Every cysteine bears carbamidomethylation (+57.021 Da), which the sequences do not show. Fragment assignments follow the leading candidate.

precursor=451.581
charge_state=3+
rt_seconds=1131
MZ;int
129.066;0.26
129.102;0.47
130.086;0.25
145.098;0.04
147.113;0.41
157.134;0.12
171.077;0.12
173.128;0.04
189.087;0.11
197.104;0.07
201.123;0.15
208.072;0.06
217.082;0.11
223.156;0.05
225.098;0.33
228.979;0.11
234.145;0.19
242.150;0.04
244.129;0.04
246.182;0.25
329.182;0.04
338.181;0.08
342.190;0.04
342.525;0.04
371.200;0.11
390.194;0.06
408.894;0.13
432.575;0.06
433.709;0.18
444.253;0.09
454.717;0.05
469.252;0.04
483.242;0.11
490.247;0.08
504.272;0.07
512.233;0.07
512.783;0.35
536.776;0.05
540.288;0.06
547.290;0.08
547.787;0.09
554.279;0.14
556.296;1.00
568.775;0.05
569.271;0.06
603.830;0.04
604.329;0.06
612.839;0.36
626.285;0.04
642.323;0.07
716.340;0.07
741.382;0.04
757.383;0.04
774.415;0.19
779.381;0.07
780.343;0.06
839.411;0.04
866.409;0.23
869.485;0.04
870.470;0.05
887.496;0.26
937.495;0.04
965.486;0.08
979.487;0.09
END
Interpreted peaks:
y1+ +K 147.113
y2+ +V 246.182
y4+ +EE 504.272
y6+ +NR 774.415
y7+ +I 887.496
y7++ 444.253
y8++ +H 512.783
y9++ +S 556.296
y9+++ 371.200
y10++ +I 612.839
y10+++ 408.894
y11+++ +A 432.575
b2+ +GA 129.066
b3+ +I 242.150
b4+ +S 329.182
b10++ 554.279
y1-H2O+ 129.102
y1-NH3+ 130.086
y6-NH3+ 757.383
y7-H2O+ 869.485
y7-NH3+ 870.470
y9-H2O++ 547.290
y9-NH3++ 547.787
y10-H2O++ 603.830
y10-NH3++ 604.329
b7-H2O++ 338.181
internal-IS-CO 173.128
internal-SH-CO 197.104
internal-IS 201.123
internal-SH 225.098
Putative peptide: GAISHINREEVK
Probability: 0.99
Modified residues: none
Chemical formula: C57H97N19O19
Monoisotopic mass: 1351.7208 Da
Share of listed intensity explained: 68%
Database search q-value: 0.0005

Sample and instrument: Recorded for this sample: organism: Metallosphaera javensis; material: whole cells; treatment: none (host monoculture). Cleavage enzyme: trypsin. Recorded with HCD fragmentation (instrument: Orbitrap Exploris 480).